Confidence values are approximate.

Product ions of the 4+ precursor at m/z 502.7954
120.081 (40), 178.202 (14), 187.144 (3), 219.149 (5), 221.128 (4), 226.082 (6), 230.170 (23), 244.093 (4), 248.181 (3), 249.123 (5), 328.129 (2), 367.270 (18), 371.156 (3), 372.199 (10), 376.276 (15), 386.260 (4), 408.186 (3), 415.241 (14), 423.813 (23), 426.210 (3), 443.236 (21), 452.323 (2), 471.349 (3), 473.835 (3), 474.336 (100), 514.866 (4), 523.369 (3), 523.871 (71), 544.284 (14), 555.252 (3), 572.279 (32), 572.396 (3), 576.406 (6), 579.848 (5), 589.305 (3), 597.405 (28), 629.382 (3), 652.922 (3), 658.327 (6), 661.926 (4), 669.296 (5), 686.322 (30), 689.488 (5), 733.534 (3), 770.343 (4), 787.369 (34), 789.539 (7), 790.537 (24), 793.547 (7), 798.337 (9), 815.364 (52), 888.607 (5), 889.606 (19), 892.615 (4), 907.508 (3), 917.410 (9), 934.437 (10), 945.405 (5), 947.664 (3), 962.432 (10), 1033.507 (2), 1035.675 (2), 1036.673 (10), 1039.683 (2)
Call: RTNAENEFVTIK(+229.16)K(+229.16)
Match probability: 0.99
Modifications: a TMT 6/10/11-plex tag on K12 and a TMT 6/10/11-plex tag on K13
Elemental formula: C83[13C]8H152N22[15N]2O26
Precursor mass error: +0.3 ppm
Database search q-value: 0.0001
Neutral mass: 2007.152 Da
What each peak is: 120.081 (imm(F)) | 226.082 (internal EN-18) | 230.170 (whole tag) | 244.093 (internal EN) | 367.270 (y2^2+) | 372.199 (b3) | 376.276 (y1) | 408.186 (b7^2+) | 415.241 (a4) | 423.813 (y3^2+) | 426.210 (b4-17) | 443.236 (b4) | 471.349 (internal IK(+229.16)) | 474.336 (y4^2+) | 514.866 (y5-18^2+) | 523.871 (y5^2+) | 544.284 (a5) | 555.252 (b5-17) | 572.279 (b5) | 572.396 (internal TIK(+229.16)) | 597.405 (y6^2+) | 652.922 (y7-18^2+) | 658.327 (a6) | 661.926 (y7^2+) | 669.296 (b6-17) | 686.322 (b6) | 733.534 (y2) | 787.369 (a7) | 798.337 (b7-17) | 815.364 (b7) | 934.437 (a8) | 945.405 (b8-17) | 947.664 (y4) | 962.432 (b8)

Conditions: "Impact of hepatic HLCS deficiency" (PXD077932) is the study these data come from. Derived from Mus musculus. Experimental condition: run type: fraction series; material: liver; genotype: Hlcs floxed; time: 24 h fasted; tmt mix: eGFP-injected control and iCre-injected Hlcs liver knockout; fraction: 2. Digestion of the proteins employed trypsin. Spectra were recorded on Orbitrap Fusion Lumos using HCD fragmentation.